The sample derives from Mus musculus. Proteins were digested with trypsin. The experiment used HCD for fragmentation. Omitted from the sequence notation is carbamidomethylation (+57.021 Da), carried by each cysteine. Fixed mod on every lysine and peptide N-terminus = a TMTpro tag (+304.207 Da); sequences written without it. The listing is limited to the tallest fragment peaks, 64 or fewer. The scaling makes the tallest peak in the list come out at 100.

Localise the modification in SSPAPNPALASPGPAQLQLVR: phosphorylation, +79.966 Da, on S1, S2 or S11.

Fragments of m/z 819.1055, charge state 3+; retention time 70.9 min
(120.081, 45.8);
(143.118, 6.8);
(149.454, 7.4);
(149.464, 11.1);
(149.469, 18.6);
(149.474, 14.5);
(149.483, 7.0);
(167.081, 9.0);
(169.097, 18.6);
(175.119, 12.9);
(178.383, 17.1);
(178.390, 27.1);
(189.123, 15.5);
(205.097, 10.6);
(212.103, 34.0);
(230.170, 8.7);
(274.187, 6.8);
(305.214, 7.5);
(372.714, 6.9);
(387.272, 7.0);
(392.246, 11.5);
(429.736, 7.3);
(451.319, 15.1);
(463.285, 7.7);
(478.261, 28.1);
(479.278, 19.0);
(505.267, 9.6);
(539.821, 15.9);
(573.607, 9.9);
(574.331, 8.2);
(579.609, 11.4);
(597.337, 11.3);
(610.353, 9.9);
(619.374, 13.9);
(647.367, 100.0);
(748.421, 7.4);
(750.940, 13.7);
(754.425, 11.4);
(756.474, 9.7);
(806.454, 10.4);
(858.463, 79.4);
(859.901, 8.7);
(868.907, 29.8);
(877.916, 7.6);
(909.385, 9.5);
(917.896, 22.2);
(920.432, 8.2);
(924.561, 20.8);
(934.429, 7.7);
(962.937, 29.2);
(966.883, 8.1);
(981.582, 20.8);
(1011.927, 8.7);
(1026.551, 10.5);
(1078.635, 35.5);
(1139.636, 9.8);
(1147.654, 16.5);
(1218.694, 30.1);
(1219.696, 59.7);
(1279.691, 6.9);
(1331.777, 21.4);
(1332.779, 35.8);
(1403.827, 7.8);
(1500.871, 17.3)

The modification is placed on S11, which gives SSPAPNPALAS[+79.9663]PGPAQLQLVR. The observation of b2 at 479.278, b4 at 647.367 and b6 at 858.463 is consistent with S11 and inconsistent with S2. b2 at 479.278, b4 at 647.367 and b6 at 858.463 will fit S11 but will not fit S1.

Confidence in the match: 0.99
Peak annotations: {"b4": 647.367, "b6": 858.463, "y10": 1078.635, "y12-98": 1218.694, "y13-98": 1331.777, "y8": 924.561, "y9": 981.582, "b2": 479.278, "y11-98": 1147.654, "y10^2+": 539.821, "a4": 619.374, "y1": 175.119, "b1": 392.246, "b8": 1026.551, "b9": 1139.636, "y6": 756.474, "y11-98^2+": 574.331, "intact tag": 305.214, "y3": 387.272, "b11-98": 1279.691, "y2": 274.187}